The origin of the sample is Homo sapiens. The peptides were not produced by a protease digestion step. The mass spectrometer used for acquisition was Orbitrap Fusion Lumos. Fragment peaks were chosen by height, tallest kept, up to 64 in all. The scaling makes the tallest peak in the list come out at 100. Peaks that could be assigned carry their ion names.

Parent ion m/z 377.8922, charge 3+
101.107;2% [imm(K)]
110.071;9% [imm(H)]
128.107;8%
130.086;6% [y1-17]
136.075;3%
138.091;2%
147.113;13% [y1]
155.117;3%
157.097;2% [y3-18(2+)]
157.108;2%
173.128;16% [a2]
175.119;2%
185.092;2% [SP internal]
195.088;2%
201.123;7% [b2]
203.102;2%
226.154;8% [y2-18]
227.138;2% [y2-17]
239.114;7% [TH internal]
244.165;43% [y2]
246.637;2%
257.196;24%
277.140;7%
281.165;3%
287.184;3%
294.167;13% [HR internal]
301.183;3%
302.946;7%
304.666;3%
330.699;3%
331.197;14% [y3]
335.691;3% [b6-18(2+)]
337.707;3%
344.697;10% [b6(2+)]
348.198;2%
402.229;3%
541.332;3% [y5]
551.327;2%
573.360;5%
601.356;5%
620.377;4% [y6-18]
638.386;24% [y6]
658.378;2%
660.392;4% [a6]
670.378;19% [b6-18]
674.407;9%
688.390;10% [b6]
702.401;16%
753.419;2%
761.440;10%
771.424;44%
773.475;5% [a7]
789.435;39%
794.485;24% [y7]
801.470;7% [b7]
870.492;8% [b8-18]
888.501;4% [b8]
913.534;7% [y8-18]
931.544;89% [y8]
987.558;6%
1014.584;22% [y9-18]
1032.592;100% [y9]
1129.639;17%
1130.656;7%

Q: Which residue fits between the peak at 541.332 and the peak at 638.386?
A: The spacing of 97.054 matches proline (P), whose residue mass is 97.053.

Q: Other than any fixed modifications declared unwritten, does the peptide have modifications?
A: No modification to report.

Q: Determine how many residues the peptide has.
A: 10 residues long.

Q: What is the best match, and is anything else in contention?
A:
#1 VTHRPPLSPK 99%

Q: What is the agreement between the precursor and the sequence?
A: The calculated m/z is 377.8926, so the error is -1.1 ppm.

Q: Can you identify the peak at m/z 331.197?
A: m/z 331.197 is assigned as y3, that is, the last 3 residues (SPK), charge 1+.

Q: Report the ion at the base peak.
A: Peak m/z 1032.592 -> y9: the last 9 residues (THRPPLSPK), charge 1+.